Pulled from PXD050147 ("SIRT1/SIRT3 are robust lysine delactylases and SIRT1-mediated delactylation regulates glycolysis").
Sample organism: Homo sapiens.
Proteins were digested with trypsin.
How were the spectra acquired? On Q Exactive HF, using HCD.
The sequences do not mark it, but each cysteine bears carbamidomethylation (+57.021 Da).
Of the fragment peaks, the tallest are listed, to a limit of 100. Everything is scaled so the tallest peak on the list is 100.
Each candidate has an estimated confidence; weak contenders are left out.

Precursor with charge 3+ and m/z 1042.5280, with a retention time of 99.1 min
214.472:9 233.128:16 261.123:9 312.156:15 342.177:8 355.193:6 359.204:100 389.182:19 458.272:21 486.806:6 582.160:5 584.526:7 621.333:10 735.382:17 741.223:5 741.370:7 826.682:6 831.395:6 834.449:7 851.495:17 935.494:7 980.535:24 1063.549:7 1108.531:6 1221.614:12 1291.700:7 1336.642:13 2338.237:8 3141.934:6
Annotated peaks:
359.204: y3
980.535: b9
458.272: y4
735.382: y6
851.495: b8
312.156: int PVD
1336.642: y12
1221.614: y11
621.333: y5
342.177: y3-NH3
935.494: y8
1291.700: b12
834.449: y7
1063.549: y9
Candidate: VQGPK(+72.02)GLVEPVDVVDNADGTQTVNYVPSR
Match confidence: possible